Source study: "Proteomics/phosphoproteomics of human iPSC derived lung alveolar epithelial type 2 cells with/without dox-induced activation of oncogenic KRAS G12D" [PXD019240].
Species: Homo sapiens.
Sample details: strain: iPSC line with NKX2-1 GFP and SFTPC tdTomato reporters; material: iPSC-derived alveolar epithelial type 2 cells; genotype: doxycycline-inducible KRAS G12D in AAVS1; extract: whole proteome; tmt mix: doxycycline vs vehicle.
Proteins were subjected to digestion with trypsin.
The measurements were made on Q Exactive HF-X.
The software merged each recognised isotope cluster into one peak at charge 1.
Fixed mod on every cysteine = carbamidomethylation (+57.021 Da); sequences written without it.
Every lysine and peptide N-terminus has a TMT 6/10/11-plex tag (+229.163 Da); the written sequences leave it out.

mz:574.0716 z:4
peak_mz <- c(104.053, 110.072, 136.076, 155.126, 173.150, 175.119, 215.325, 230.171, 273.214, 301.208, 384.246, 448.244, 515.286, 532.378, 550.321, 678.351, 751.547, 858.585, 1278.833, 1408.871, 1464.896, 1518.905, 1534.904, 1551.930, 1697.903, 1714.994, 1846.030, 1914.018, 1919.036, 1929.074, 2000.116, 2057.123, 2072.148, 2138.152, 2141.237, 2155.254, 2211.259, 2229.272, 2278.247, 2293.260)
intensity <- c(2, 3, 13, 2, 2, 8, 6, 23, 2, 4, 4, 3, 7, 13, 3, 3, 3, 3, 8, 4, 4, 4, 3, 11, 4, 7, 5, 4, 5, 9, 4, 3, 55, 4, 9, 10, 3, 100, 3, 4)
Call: AM[Oxidation]MYSGELKFEKR (prob. 0.90); else SMMYSGELKFEKR (prob. 0.05)
The fragments do not clearly separate these candidates.
Elemental formula: C94[13C]12H172N21[15N]3O27S2
Theoretical neutral mass: 2292.2579 Da
Explained intensity: 37%
Bond coverage: 8 of 12
Protein match: Inosine-5'-monophosphate dehydrogenase 2 (IMPDH2, P12268)
Residues: 481-493
Ions assigned for the leading candidate:
mz,ion
104.053,immonium M
136.076,immonium Y
175.119,y1
230.171,cleaved tag
273.214,a1
301.208,b1
384.246,b2-64
448.244,b2
515.286,b3-64
532.378,y2
678.351,b4-64
1278.833,y6
1464.896,y8
1534.904,y9-17
1551.930,y9
1697.903,b11-64
1714.994,y10
1846.030,y11
1929.074,y12-64
2293.260,precursor